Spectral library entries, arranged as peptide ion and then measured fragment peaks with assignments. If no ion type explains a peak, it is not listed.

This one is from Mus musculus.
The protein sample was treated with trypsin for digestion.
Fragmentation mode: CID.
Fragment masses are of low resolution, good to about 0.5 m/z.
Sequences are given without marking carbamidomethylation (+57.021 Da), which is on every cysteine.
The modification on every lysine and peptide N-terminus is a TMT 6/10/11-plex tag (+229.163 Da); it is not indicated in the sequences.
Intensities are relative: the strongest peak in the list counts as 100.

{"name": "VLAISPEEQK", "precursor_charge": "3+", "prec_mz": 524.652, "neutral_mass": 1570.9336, "ms2": [[430.3, 100, "y5^2"], [713.3, 61, "b5"], [504.2, 25, "y2"], [518.6, 23, "precursor-H2O^3"], [376.2, 20, "y1"], [626.2, 19, "b4"], [598.8, 15, "b9^2"], [473.7, 14, "y6^2"], [534.8, 9, "b8^2"], [714.4, 9, "b5 M+1"], [421.2, 9, "y5-H2O^2"], [633.3, 6, "y3"], [939.4, 5, "b7"], [513.1, 5, "b3"], [317.2, 5, "y3^2"], [470.1, 5, "b7^2"], [627.2, 4, "b4 M+1"], [377.1, 3, "y1 M+1"], [505.3, 2, "y2 M+1"], [940.4, 1, "b7 M+1"]]}
P(correct): 0.99